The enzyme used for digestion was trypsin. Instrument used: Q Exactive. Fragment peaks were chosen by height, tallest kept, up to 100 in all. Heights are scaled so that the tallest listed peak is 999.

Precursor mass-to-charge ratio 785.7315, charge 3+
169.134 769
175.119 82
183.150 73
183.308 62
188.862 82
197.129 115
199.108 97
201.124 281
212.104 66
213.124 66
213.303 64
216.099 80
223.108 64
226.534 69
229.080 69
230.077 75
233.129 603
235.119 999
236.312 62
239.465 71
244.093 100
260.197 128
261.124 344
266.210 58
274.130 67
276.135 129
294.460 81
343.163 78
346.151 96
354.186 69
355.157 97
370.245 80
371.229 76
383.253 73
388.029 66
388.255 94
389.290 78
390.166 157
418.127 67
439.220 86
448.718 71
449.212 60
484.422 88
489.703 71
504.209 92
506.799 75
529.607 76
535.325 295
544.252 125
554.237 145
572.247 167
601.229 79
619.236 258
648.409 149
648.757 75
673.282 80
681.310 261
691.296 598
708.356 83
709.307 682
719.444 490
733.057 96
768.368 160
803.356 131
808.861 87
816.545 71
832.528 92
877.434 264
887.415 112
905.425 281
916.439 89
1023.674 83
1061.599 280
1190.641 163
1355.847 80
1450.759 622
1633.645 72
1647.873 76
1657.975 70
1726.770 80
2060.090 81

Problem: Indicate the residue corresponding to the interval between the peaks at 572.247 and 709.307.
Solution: Subtraction gives 137.060, which matches the residue mass of histidine (H) (137.059).

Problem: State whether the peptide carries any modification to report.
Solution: No.

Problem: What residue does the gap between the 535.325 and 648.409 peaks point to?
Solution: They sit 113.084 apart, and that matches leucine or isoleucine (L/I) (residue mass 113.084).

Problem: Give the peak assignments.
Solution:
169.134  internal PV-CO
197.129  internal PV
216.099  internal EN-CO
230.077  internal ND
233.129  internal PY-CO
235.119  b2+
244.093  internal EN
260.197  y2+
261.124  internal PY
276.135  internal FQ
343.163  internal NDI
346.151  b6-H2O++
355.157  b6++
370.245  y3-H2O+
371.229  y3-NH3+
388.255  y3+
390.166  internal PYE
504.209  internal PYEN
535.325  y4+
544.252  a5+
554.237  b5-H2O+
572.247  b5+
619.236  internal PYEND
648.409  y5+
681.310  a6+
691.296  b6-H2O+
709.307  b6+
719.444  y6+
832.528  y7+
877.434  a8+
887.415  b8-H2O+
905.425  b8+
1061.599  y9+
1190.641  y10+
1450.759  y12+

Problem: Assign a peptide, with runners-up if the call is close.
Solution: HPSYSHPVPYENDIALFQLK - 99%